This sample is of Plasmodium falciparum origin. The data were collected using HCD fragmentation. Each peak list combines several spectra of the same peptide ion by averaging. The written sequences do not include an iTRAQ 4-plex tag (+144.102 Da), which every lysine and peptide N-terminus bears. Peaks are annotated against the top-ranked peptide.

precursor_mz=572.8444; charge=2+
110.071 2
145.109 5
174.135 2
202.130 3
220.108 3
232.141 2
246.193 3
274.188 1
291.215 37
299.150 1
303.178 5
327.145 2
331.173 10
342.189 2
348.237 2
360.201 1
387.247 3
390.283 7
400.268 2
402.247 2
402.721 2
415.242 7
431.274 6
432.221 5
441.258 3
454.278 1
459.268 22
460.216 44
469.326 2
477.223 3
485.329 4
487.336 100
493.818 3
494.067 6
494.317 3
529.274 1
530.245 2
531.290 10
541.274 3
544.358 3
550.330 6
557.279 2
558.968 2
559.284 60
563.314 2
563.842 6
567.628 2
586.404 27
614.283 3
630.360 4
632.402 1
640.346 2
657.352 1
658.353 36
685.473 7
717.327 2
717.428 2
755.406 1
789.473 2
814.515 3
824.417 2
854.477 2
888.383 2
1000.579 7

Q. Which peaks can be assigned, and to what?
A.
291.22: y1 +K
390.28: y2 +V
487.34: y3 +P
586.40: y4 +V
685.47: y5 +V
814.52: y6 +E
202.13: b1 +G
331.17: b2 +E
460.22: b3 +E
559.28: b4 +V
658.35: b5 +V
755.41: b6 +P
854.48: b7 +V
274.19: y1-17
469.33: y3-18
541.27: b4-18
640.35: b5-18
174.14: a1
303.18: a2
432.22: a3
531.29: a4
630.36: a5
563.84: precursor-18^2
145.11: cleaved tag

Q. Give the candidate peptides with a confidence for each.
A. GEEVVPVK (confidence 0.99)

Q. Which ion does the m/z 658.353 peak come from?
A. m/z 658.353 is identified as b5, representing the first 5 residues (GEEVV), charge 1+.

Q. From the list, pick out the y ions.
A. y1, y2, y3, y4, y5 and y6.